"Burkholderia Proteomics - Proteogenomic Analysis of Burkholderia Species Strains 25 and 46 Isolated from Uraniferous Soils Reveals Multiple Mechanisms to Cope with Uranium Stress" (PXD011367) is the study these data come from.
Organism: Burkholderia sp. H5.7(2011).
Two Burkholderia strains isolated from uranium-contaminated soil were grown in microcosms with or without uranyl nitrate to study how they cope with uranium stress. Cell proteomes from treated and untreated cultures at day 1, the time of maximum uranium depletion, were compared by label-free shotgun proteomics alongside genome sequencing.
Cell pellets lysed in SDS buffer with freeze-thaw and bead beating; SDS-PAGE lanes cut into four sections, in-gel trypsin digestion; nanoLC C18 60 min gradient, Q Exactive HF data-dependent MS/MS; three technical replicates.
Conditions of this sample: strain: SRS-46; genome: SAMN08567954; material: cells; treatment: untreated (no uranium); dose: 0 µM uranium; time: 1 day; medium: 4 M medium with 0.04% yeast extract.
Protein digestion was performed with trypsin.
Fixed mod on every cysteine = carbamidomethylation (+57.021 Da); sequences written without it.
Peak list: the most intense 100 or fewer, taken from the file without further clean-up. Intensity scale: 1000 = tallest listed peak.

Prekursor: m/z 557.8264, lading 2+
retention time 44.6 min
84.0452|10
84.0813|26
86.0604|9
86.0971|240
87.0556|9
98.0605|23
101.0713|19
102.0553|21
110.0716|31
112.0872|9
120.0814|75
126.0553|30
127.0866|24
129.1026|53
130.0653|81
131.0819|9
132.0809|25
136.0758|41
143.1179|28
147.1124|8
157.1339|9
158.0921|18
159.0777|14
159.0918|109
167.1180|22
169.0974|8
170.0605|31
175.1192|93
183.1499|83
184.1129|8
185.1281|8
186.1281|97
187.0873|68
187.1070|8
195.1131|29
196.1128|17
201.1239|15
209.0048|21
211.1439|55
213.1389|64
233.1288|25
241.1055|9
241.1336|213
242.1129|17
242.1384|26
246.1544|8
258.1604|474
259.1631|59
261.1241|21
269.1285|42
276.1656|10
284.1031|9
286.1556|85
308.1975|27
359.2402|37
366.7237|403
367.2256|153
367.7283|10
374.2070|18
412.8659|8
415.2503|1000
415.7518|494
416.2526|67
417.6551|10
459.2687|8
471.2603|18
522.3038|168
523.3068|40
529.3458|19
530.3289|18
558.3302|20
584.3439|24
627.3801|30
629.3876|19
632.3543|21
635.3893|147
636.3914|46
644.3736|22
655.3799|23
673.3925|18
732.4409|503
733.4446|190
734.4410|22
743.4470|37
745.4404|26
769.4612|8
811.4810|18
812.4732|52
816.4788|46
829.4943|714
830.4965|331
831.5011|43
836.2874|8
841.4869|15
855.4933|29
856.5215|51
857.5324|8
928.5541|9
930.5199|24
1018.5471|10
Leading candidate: WVPPLYLAR, probability 99%
PTMs: none
Chemical formula: C56H83N13O11
Calculated monoisotopic mass: 1113.6335 Da
Matched intensity: 78%
Cleavages seen: 8 of 8
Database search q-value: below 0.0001
Residues whose order the peaks leave open: none
Peak annotations:
86.0971 L/I immonium
112.0872 R-NH3 immonium
136.0758 Y immonium
157.1339 LA-CO internal
158.0921 y1-NH3
159.0918 W immonium
167.1180 PP-CO internal
175.1192 y1
183.1499 PL-CO internal
185.1281 LA internal
195.1131 PP internal
211.1439 PL internal
246.1544 y2
258.1604 a2
259.1631 a2 iso1
286.1556 b2
308.1975 PPL internal
359.2402 y3
366.7237 y6++
367.2256 y6++ iso1
367.7283 y6++ iso2
374.2070 PLY internal
415.2503 y7++
415.7518 y7++ iso1
416.2526 y7++ iso2
471.2603 PPLY internal
522.3038 y4
523.3068 y4 iso1
558.3302 PLYLA internal
584.3439 PPLYL internal
635.3893 y5
636.3914 y5 iso1
655.3799 PPLYLA internal
732.4409 y6
733.4446 y6 iso1
812.4732 y7-NH3
829.4943 y7
830.4965 y7 iso1
831.5011 y7 iso2
928.5541 y8